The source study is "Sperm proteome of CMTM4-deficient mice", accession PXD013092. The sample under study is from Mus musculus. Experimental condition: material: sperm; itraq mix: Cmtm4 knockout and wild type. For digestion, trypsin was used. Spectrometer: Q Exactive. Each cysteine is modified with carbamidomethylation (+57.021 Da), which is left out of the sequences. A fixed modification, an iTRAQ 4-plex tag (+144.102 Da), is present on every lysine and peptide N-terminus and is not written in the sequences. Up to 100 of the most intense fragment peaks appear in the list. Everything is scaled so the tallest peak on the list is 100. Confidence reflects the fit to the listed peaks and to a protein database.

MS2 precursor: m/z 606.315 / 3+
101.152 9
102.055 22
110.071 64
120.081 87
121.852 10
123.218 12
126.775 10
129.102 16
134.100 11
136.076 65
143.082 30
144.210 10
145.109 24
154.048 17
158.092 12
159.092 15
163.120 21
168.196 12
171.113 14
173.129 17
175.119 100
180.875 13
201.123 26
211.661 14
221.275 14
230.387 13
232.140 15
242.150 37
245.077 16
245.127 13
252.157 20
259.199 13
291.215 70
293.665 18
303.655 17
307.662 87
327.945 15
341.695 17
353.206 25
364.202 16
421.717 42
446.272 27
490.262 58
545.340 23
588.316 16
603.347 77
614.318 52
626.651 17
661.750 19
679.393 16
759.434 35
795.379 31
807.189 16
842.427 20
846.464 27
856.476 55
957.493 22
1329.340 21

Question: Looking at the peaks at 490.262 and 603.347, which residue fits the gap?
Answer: The residue matching the gap of 113.085 is leucine or isoleucine (L/I), residue mass 113.084.

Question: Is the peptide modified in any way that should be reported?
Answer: No, none.

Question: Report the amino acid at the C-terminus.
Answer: Arginine (R).

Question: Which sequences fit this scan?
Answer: AHFNLDESGVLSLDR, probability 99%

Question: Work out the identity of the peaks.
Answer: 175.119 is y1, 307.662 is b4 2+, 120.081 is imm. F, 603.347 is y5, 110.071 is imm. H, 490.262 is y4, 614.318 is b4, 421.717 is b6 2+, 759.434 is y7, 846.464 is y8, 201.123 is LS internal, 353.206 is b2, 145.109 is tag ion, 957.493 is y9-H2O, 102.055 is imm. E, 842.427 is b6, 293.665 is y5-NH3 2+, 173.129 is LS-CO internal, 245.077 is DE internal, 364.202 is b5 2+, 158.092 is y1-NH3